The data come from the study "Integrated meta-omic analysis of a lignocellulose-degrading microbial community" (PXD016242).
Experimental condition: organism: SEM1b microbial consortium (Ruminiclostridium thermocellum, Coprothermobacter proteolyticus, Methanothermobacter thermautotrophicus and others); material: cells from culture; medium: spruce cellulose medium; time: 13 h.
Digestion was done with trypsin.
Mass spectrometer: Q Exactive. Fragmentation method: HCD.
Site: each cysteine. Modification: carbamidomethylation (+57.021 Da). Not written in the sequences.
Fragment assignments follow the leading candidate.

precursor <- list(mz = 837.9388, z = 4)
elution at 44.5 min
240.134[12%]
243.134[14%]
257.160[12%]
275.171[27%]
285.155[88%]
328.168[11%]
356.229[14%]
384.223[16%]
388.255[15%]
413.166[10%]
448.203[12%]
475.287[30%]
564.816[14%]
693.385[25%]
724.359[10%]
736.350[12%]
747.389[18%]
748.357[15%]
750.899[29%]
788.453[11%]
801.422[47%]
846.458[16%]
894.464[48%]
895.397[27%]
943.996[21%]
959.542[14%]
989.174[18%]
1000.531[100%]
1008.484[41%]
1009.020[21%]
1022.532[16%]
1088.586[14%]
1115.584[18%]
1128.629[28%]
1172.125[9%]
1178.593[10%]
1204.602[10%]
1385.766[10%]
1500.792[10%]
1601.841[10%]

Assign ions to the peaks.
1000.531 [y(10)]; 285.155 [b(3)]; 894.464 [y(17)^2]; 801.422 [y(16)^2]; 475.287 [y(5)]; 750.899 [y(15)^2]; 1128.629 [y(11)]; 275.171 [y(3)]; 693.385 [y(14)^2]; 943.996 [y(18)^2]; 989.174 [y(27)^3]; 1115.584 [y(21)^2]; 384.223 [b(4)]; 388.255 [y(4)]; 243.134 [internal-LE]; 356.229 [a(4)]; 564.816 [y(11)^2]; 257.160 [a(3)]; 788.453 [y(8)]; 413.166 [internal-PDEA]; 1601.841 [y(16)]; 1500.792 [y(15)]; 1385.766 [y(14)]; 1172.125 [y(22)^2]

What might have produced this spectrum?
VGQVTDYDKLTLEVWTN(deam)GSIKPDEAISLGAK
P(correct): 99%

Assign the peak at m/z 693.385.
The annotation at m/z 693.385 is y(14)^2, which stands for the last 14 residues (GSIKPDEAISLGAK), charge 2+.

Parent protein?
DNA-directed RNA polymerase subunit alpha (rpoA, A3DJK1, Acetivibrio thermocellus), residues 185 to 215.

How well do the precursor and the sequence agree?
Computed m/z 837.9357, giving +3.7 ppm error.